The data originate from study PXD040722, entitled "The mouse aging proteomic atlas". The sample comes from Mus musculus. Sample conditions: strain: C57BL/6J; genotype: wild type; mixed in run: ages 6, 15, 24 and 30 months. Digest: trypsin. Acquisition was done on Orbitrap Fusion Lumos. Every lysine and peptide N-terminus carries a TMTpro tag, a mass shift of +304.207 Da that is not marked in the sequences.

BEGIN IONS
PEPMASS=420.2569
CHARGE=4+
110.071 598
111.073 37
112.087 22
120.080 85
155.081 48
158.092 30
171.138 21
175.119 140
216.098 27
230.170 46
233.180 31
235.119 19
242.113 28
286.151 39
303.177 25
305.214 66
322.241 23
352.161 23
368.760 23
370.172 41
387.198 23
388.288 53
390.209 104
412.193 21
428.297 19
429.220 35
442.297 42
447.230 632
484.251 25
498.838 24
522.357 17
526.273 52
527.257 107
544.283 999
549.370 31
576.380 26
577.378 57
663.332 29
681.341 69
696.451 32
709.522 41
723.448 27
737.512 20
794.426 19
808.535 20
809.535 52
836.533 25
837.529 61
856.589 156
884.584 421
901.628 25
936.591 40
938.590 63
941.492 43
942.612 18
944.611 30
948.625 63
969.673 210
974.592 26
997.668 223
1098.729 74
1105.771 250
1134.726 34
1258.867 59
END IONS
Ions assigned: [(544.28, "y5+"), (447.23, "y4+"), (110.07, "immonium H"), (884.58, "b2+"), (997.67, "b3+"), (969.67, "a3+"), (856.59, "a2+"), (175.12, "y1+"), (527.26, "y5-NH3+"), (390.21, "y3+"), (120.08, "immonium F"), (681.34, "y6+"), (305.21, "tag ion"), (526.27, "y5-H2O+"), (155.08, "int PG"), (941.49, "y8+"), (370.17, "int PGSQ"), (709.52, "a1+"), (286.15, "y2-NH3+"), (111.07, "immonium H M+1"), (429.22, "y4-H2O+"), (1134.73, "b4+"), (158.09, "y1-NH3+"), (663.33, "y6-H2O+"), (242.11, "int PGS"), (216.10, "int SQ"), (303.18, "y2+"), (112.09, "immonium R-NH3"), (737.51, "b1+"), (235.12, "int HP"), (794.43, "y7+")]
First choice: KFLHPGSQR - 0.99
Formula: C64[13C]14H126N18[15N]4O18 | Monoisotopic mass: 1676.9972 Da | Order taken from the database: none